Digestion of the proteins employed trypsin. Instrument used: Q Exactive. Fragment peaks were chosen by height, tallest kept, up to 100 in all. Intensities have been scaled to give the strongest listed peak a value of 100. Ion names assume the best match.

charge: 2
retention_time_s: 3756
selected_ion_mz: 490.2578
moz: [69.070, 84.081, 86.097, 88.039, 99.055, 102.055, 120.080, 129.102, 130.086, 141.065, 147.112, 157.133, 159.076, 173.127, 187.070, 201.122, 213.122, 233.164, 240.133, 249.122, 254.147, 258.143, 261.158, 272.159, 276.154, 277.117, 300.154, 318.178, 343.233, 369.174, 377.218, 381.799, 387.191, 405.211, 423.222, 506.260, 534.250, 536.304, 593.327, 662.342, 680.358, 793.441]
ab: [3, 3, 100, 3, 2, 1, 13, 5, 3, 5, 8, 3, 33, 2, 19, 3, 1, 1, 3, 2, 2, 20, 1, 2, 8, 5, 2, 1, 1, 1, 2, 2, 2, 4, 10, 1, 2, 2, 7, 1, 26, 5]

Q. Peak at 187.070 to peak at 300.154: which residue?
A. For a gap of 113.084, the match is leucine or isoleucine (L/I), with residue mass 113.084.

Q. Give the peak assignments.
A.
84.081	imm. K-17
86.097	imm. L/I
88.039	a1
102.055	imm. E
120.080	imm. F
129.102	y1-18
130.086	y1-17
147.112	y1
159.076	a2
173.127	int IS-28
187.070	b2
201.122	int IS
233.164	int LF-28
249.122	int FE-28
258.143	y2-18
261.158	int LF
272.159	a3
276.154	y2
277.117	int FE
300.154	b3
318.178	int GLF
369.174	b4-18
405.211	y3-18
423.222	y3
536.304	y4
593.327	y5
662.342	y6-18
680.358	y6
793.441	y7

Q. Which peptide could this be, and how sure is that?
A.
#1 DAISGLFEK, secure, 99%

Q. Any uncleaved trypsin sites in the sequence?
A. Count: 0.

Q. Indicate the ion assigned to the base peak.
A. m/z 86.097, ion imm. L/I, the immonium ion of leucine or isoleucine.

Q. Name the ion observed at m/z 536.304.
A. The signal at m/z 536.304 is annotated y4: the last 4 residues (LFEK), charge 1+.

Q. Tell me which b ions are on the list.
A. b2 and b3.